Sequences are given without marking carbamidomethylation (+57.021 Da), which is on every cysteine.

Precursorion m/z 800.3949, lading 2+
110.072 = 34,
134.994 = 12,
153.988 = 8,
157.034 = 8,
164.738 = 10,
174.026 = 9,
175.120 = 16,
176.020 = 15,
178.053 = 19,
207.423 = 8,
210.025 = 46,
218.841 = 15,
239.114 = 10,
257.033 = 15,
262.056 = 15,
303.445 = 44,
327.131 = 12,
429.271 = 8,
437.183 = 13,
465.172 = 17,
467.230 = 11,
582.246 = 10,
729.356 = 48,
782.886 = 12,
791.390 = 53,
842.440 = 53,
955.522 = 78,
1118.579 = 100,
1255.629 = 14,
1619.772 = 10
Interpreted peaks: 175.120 y1 +R, 467.230 y3 +YE, 729.356 y5 +YV, 842.440 y6 +I, 955.522 y7 +L, 1118.579 y8 +Y, 1255.629 y9 +H, 327.131 b3-18, 465.172 b4-17, 791.390 parent-18(2+), 239.114 internal TH, 110.072 imm. H
Putative peptide: QDTHYLIYVYER
Match probability: 0.99
Modifications: none
Theoretical neutral mass: 1598.7729 Da
Intensity explained: 62%
Backbone bonds with an ion: 7 of 11
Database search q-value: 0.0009
Observed mass: 1598.775 Da
Stretches of unproven order: Q1-T3, Y8-V9, Y10-E11

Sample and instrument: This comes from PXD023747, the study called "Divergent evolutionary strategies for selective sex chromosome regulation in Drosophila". Material from Drosophila virilis was analysed. The study asks how the dosage compensation complex selects X-chromosome binding sites in Drosophila virilis compared with D. melanogaster. FLAG-tagged virilis MSL2 was affinity-purified and its interacting proteins identified by label-free mass spectrometry against FLAG-only control pull-downs, with 4 biological replicates each. Sample details: treatment: FLAG-only control pull-down; extract: anti-FLAG affinity purification, on-bead tryptic digest. Protein cleavage by trypsin. Which instrument and fragmentation? Q Exactive HF and HCD.